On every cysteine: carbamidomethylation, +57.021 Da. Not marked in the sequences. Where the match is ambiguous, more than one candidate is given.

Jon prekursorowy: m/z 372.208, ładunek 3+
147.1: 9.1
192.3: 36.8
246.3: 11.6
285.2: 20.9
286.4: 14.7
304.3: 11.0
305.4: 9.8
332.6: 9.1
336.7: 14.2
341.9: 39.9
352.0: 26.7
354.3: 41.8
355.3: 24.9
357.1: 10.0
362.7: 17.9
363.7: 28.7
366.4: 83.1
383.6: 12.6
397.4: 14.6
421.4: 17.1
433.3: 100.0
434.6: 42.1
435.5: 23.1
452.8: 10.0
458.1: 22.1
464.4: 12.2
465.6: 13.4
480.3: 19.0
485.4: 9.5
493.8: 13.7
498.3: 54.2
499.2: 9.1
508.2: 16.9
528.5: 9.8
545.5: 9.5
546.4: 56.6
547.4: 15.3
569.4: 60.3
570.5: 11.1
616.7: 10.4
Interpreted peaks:
y1+ +K 147.1
y2+ +V 246.3
y3++ +H 192.3
y4+ +D 498.3
y5+ +A 569.4
y5++ 285.2
y6++ +L 341.9
b2+ +RF 304.3
b3+ +E 433.3
b4+ +L 546.4
precursor-H2O+++ 366.4
y4+ 13C 499.2
b4+ 13C 547.4
y5+ 13C 570.5
Peptide call: RFELADHVK
Confidence in the match: 0.99
Mods: none; Elemental formula: C50H79N15O14; Share of listed intensity explained: 53%; Precursor neutral mass: 1113.602 Da; Order not shown by the fragments: R1-F2

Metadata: Conditions of this sample: material: root nodule bacteroids. enzyme=trypsin. Spectra from LTQ Orbitrap, fragmentation method CID. Fragment tolerance: 0.5 m/z.